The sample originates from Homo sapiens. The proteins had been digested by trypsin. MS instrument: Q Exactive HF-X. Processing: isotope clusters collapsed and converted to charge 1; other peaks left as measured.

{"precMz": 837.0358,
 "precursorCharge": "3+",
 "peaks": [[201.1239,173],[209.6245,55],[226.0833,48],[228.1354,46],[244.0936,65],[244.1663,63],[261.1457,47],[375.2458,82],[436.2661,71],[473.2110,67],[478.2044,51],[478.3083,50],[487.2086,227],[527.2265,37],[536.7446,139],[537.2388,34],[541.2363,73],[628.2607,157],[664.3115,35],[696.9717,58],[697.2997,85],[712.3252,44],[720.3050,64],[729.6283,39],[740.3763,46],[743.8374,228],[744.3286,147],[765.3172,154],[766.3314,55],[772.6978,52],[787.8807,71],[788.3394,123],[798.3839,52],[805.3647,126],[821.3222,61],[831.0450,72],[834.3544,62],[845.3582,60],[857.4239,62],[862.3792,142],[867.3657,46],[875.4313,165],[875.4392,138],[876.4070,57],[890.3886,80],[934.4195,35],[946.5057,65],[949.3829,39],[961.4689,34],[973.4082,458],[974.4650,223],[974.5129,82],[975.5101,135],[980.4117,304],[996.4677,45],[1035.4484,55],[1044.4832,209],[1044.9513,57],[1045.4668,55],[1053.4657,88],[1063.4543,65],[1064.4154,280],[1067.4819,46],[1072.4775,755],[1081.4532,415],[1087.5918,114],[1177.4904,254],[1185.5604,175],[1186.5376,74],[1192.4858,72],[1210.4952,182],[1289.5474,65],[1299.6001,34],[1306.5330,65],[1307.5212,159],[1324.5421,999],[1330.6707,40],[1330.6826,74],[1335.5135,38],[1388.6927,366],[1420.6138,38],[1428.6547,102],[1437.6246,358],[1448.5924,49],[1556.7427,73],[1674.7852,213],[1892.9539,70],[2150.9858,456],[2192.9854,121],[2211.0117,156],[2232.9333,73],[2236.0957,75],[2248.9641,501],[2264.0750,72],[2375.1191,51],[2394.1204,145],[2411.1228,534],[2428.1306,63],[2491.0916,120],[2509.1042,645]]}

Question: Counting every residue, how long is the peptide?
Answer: It contains 21 residues.

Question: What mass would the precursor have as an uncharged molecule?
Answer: 2508.086 Da, obtained as 3 × (m/z − 1.00728).

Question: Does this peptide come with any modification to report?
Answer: Yes. Modification entry: phosphorylation on T4 and a heavy SILAC label on R5.

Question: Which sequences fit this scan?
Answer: TVET(+79.97)R(+6.02)DGQVINETSQHHDDLE
Certainty: high, 98%

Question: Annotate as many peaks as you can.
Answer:
ion	m/z
y11+	1324.5421
b9+	1072.4775
precursor+	2509.1042
b19+	2248.9641
b8+	973.4082
b19-H3PO4+	2150.9858
y9+	1081.4532
y12+	1437.6246
y8+	980.4117
y9-NH3+	1064.4154
b8++	487.2086
a9+	1044.4832
y10+	1210.4952
b10+	1185.5604
b2+	201.1239
b8-H3PO4+	875.4313
y11-NH3+	1307.5212
y5+	628.2607
y19-H3PO4+	2211.0117
y6+	765.3172
b9++	536.7446
b6+	788.3394
b10-H3PO4+	1087.5918
b12+	1428.6547
b9-H3PO4+	974.5129
y9++	541.2363
y10-H2O+	1192.4858
b20-H3PO4+	2264.0750
precursor-H2O+++	831.0450
internal NE	244.0936
y9-H2O+	1063.4543
y11-H2O+	1306.5330
b7+	845.3582
b8-H2O++	478.2044
internal NE-H2O	226.0833
y2+	261.1457
internal QV	228.1354
b18++	1067.4819
b12-H3PO4+	1330.6707
y12-NH3+	1420.6138
b11+	1299.6001

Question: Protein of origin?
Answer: Vimentin (VIM, P08670), residues 446 to 466.

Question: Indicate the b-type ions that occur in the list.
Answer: b2, b6, b7, b8, b9, b10, b11, b12, b18 and b19.

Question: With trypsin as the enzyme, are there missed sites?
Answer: Missed cleavages: none.

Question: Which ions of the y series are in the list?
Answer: y2, y5, y6, y8, y9, y10, y11 and y12.